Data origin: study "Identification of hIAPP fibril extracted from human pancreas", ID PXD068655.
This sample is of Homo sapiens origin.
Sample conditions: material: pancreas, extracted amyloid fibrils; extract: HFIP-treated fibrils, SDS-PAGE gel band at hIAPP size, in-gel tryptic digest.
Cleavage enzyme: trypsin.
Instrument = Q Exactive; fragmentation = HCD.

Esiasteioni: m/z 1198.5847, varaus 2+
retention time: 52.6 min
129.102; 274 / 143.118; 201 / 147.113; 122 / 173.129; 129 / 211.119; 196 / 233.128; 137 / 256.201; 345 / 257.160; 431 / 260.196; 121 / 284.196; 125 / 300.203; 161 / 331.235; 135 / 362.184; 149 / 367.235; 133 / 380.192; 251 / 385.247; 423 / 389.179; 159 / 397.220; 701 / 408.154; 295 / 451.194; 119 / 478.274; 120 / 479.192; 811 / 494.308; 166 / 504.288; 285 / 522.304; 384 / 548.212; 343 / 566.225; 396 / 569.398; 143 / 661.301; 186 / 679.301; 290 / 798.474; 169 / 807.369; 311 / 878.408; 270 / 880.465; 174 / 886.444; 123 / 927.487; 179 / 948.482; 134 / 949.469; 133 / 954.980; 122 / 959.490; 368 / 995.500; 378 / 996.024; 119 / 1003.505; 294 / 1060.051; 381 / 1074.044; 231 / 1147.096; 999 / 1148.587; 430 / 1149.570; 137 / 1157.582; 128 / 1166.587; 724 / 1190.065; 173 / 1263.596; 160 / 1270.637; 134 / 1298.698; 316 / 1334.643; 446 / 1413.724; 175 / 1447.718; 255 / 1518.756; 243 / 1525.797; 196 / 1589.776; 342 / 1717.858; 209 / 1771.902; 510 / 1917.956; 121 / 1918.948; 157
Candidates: {"KQC(+47.98)ASLQAAIADAEQRGEM(+15.99)ALK": 0.80, "something unlisted": 0.20}
Peaks accounted for:
mz,ion
129.102,y1-H2O+
147.113,y1+
257.160,b2+
260.196,y2+
331.235,y3+
408.154,b3+
451.194,a4+
478.274,y4+
479.192,b4+
548.212,b5-H2O+
566.225,b5+
661.301,b6-H2O+
679.301,b6+
807.369,b7+
878.408,b8+
927.487,y18-CH4SO++
948.482,y8+
959.490,y18++
1148.587,y10+
1166.587,precursor-CH4SO++
1190.065,precursor-NH3++
1263.596,y11+
1270.637,y12-CH4SO+
1334.643,y12+
1447.718,y13+
1518.756,y14+
1525.797,y15-CH4SO+
1589.776,y15+
1717.858,y16+
1917.956,y18+
1918.948,y18+ isotope